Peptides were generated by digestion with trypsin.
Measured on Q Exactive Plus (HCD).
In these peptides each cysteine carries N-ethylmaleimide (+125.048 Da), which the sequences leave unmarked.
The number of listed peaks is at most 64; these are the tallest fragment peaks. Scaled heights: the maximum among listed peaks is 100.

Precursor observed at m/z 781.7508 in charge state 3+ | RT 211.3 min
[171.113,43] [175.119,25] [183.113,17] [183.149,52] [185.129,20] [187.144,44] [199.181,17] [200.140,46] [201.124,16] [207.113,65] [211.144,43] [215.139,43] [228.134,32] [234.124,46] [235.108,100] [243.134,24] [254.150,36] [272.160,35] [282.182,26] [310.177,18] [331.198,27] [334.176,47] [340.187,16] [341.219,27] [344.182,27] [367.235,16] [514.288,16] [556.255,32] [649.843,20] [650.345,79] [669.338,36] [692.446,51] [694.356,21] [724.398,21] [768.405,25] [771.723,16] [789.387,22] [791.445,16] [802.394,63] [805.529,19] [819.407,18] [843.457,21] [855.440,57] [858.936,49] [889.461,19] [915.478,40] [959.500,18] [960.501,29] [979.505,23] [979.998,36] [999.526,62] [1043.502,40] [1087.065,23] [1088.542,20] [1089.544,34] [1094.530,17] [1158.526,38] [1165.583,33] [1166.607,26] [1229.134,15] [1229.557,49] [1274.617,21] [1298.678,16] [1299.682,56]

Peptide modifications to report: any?
Yes, it bears oxidation on M11.

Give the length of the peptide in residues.
A total of 20 residues.

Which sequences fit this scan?
AVTLEILSEIM[Oxidation]QPIHDNLYK (0.99)

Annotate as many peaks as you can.
171.113 [b2] | 254.150 [b3-H2O] | 272.160 [b3] | 310.177 [y2] | 344.182 [TLE internal] | 367.235 [b4-H2O] | 514.288 [b5] | 694.356 [y11^2] | 789.387 [y6] | 802.394 [y13^2] | 858.936 [y14^2] | 915.478 [y15^2] | 979.998 [y16^2] | 999.526 [y8] | 1087.065 [y18^2] | 1274.617 [y10]

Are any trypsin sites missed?
It has none.

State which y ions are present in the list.
y2, y6, y8, y10, y11, y13, y14, y15, y16 and y18.

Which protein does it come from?
Integrator complex assembly factor Brat1 (Brat1, Q9VDE8), residues 183 to 202.